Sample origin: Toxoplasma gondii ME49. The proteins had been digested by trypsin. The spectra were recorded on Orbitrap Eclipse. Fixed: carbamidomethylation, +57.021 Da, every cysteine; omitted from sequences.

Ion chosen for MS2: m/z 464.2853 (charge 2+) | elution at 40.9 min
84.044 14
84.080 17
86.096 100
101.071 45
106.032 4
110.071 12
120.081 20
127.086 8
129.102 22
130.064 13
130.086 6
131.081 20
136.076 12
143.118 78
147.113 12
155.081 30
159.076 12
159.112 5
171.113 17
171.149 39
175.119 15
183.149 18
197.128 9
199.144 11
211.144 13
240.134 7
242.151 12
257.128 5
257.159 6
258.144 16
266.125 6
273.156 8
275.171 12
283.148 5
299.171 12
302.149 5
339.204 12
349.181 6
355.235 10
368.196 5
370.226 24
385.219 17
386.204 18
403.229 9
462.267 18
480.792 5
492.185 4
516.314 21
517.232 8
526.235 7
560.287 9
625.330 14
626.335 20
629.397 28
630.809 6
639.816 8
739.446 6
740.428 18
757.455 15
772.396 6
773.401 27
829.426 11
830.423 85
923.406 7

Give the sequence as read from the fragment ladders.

Precursor neutral mass is 926.556 Da (m/z 464.2853, charge state 2+).

y ladder (C-terminus first), start = water + proton (19.018):
y1 147.113: +128.095 = K
y2 275.171: +128.058 = Q
y3 403.229: +128.058 = Q
y4 516.314: +113.085 = L/I
y5 629.397: +113.083 = L/I
y6 757.455: +128.058 = Q
MH+ exceeds the last y ion by 170.11, corresponding to a gap consistent with A + V, or G + L/I

b series, read from the N-terminus, beginning at a proton (1.007):
b2 171.113: +170.106 = a gap consistent with A + V, or G + L/I
b3 299.171: +128.058 = Q

From these steps alone: <gap 170.106>QLLQQK. I and L are not distinguished.

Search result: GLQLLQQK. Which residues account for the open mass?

The gap of 170.106 is GL, calculated 170.106.
The peptide's calculated mass is 926.555 Da.

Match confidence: 99%
Identified fragments:
| m/z | ion |
|---|---|
| 147.11 | y1 |
| 275.17 | y2 |
| 403.23 | y3 |
| 516.31 | y4 |
| 629.40 | y5 |
| 757.46 | y6 |
| 171.11 | b2 |
| 299.17 | b3 |
| 129.10 | y1-H2O |
| 130.09 | y1-NH3 |
| 257.16 | y2-H2O |
| 258.14 | y2-NH3 |
| 385.22 | y3-H2O |
| 386.20 | y3-NH3 |
| 740.43 | y6-NH3 |
| 143.12 | a2 |
| 355.24 | int. LQL |
| 84.04 | Imm-Q-NH3 |
| 84.08 | Imm-K-NH3 |
| 86.10 | Imm-L/I |
| 101.07 | Imm-Q |